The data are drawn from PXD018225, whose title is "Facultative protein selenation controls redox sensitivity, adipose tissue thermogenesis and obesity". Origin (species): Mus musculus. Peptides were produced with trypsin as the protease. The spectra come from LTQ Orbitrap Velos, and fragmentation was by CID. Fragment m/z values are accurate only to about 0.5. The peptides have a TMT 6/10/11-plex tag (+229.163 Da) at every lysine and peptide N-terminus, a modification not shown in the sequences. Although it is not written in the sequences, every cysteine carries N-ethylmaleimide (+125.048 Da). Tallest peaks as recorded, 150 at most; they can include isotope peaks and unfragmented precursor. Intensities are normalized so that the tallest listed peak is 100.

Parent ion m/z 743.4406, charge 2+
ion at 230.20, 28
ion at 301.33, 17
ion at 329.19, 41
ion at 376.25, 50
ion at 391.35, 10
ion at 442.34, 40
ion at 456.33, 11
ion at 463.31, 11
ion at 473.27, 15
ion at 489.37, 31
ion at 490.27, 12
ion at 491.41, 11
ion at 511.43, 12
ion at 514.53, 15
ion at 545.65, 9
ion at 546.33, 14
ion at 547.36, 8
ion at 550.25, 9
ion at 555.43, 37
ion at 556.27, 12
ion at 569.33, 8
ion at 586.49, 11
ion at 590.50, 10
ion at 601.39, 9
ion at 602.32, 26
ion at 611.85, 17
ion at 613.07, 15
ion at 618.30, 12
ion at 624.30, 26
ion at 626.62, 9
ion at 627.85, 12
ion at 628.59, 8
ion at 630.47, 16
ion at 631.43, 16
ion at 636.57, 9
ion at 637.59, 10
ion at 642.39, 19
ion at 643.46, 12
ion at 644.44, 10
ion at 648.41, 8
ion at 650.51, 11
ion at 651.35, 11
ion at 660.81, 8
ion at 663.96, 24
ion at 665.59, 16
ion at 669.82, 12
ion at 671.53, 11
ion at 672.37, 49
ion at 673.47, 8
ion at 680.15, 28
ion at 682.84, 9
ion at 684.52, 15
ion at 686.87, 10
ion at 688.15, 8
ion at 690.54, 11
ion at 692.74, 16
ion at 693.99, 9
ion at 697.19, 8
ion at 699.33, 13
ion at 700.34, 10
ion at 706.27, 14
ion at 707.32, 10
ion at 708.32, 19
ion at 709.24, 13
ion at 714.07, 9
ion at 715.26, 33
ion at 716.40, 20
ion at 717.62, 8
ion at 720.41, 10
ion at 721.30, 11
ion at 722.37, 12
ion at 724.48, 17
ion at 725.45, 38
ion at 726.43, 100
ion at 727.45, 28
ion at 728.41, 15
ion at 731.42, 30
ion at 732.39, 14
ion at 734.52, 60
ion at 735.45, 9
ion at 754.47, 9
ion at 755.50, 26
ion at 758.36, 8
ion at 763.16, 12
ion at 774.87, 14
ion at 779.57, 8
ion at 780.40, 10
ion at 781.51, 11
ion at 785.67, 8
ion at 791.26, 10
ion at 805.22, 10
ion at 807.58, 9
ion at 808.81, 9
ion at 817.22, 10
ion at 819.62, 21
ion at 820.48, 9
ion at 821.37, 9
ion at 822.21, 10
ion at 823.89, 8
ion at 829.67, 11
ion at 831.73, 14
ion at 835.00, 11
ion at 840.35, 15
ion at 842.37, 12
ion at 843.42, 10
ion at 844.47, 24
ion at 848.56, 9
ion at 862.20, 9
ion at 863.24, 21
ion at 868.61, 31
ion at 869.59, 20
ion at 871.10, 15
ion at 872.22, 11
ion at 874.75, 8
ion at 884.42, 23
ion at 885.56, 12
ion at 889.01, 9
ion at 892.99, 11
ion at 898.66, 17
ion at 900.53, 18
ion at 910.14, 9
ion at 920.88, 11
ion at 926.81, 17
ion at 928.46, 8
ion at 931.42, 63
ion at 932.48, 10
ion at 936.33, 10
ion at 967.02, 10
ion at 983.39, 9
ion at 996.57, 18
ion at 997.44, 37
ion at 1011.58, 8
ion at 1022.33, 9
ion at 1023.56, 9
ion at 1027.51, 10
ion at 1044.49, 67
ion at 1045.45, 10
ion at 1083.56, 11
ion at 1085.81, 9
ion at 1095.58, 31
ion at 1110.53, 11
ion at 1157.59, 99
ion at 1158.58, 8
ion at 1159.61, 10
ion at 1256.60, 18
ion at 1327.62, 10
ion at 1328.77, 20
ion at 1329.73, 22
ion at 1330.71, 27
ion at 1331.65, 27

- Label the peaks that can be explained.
  y(4): 618.30
y(5) +L: 731.42
y(6) +I: 844.47
y(7) +S: 931.42
y(8) +I: 1044.49
y(9) +L: 1157.59
b(1) +V: 329.19
b(2) +L: 442.34
b(3) +I: 555.43
b(4) +S: 642.39
b(5) +I: 755.50
b(6) +L: 868.61
b(7) +Q: 996.57
y(8)-NH3: 1027.51
precursor-H2O^2: 734.52
b(3) iso1: 556.27
y(5) iso1: 732.39
b(6) iso1: 869.59
y(7) iso1: 932.48
y(8) iso1: 1045.45
y(9) iso1: 1158.58

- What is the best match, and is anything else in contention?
  VLISILQSCR, probability 99%